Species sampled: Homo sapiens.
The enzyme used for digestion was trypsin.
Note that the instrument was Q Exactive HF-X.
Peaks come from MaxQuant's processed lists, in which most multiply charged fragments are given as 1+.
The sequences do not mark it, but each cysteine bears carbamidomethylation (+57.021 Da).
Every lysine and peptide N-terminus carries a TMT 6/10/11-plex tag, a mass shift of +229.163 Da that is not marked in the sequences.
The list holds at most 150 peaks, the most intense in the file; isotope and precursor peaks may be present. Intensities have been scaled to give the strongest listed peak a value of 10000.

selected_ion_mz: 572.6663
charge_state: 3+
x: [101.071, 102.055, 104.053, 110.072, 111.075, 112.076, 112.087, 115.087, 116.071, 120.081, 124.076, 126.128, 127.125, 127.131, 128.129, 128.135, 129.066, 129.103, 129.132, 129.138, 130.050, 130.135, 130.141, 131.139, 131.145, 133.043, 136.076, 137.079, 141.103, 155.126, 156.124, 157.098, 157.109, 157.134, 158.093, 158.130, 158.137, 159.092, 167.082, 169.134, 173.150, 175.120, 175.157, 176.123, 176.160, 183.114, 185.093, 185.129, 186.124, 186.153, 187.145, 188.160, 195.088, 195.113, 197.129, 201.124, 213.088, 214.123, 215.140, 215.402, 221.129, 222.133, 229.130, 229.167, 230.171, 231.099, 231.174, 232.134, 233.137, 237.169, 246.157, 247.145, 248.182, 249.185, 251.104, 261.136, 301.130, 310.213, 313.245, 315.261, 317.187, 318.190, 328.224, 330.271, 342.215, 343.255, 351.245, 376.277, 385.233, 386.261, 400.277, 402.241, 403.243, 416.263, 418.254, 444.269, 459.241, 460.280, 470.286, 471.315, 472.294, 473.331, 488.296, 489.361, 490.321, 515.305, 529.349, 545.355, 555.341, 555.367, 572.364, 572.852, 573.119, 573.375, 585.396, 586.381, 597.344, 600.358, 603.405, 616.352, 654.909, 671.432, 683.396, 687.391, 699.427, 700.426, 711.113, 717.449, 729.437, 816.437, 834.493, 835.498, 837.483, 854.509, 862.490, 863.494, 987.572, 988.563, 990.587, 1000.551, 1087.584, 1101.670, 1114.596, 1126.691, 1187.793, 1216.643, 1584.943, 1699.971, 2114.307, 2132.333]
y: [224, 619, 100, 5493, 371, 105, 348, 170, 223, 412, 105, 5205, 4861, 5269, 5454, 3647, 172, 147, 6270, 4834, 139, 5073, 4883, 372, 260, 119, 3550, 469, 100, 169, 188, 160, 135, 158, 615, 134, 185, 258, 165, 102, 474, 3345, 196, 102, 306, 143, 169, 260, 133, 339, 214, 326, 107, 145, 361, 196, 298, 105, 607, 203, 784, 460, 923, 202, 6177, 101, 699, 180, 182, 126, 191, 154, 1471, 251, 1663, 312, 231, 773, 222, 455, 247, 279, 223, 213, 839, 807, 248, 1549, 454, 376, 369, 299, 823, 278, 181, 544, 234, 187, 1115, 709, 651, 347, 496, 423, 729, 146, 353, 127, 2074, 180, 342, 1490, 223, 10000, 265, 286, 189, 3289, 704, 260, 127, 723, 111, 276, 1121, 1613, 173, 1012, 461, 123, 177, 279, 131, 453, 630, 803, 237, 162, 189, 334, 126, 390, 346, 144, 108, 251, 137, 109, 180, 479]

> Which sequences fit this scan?
IGAEVYHNLKN
P(correct): 99%

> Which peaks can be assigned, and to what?
129.132 -> reporter, 230.171 -> tag ion, 110.072 -> imm H, 128.129 -> reporter, 127.131 -> reporter, 126.128 -> reporter, 130.135 -> reporter, 130.141 -> reporter, 127.125 -> reporter, 129.138 -> reporter, 128.135 -> reporter, 136.076 -> imm Y, 600.358 -> b(4), 700.426 -> y(4)-NH3, 699.427 -> b(5), 717.449 -> y(4), 343.255 -> b(1), 490.321 -> y(2), 671.432 -> a(5), 471.315 -> b(3), 603.405 -> y(3), 231.174 -> tag ion isotope, 862.490 -> b(6), 102.055 -> imm E, 137.079 -> imm Y isotope, 315.261 -> a(1), 854.509 -> y(5), 131.139 -> reporter, 111.075 -> imm H isotope, 400.277 -> b(2), 572.364 -> a(4), 1000.551 -> y(6)-NH3, 586.381 -> y(3)-NH3, 585.396 -> y(3)-H2O, 131.145 -> reporter, 834.493 -> a(6), 837.483 -> y(5)-NH3

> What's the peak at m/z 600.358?
The peak at m/z 600.358 comes from b(4), that is, the first 4 residues (IGAE), charge 1+.

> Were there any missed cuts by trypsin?
Missed sites: 1, after K10.

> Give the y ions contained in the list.
y2, y3, y4 and y5.